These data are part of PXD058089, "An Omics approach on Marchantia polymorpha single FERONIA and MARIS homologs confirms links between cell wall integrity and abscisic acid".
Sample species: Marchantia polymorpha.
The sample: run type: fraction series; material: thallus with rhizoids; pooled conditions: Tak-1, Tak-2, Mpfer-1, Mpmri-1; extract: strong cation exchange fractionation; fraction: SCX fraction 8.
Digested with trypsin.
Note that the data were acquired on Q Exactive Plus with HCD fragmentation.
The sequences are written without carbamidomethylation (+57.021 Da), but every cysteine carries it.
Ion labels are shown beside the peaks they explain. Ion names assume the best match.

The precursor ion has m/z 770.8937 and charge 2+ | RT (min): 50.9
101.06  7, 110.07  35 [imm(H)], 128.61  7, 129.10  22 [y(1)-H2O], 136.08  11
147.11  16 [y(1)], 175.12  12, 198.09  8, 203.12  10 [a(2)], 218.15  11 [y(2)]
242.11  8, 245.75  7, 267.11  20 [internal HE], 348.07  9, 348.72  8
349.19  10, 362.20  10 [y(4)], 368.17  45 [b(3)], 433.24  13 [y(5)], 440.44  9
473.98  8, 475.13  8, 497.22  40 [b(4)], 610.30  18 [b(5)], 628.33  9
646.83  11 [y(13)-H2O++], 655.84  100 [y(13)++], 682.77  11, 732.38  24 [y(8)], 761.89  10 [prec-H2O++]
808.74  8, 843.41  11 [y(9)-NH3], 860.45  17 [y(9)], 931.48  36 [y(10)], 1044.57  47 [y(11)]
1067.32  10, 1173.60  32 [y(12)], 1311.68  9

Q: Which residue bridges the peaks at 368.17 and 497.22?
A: Gap 129.05: glutamate (E), residue mass 129.04.

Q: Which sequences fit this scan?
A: MVHELAQGLEASGAK (99%)

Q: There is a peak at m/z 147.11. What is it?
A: What appears at m/z 147.11 is y(1), namely the last residue (K), charge 1+.

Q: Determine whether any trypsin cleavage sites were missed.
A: Count: 0.

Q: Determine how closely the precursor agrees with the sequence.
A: m/z calculated: 770.8930. Resulting error: +0.9 ppm.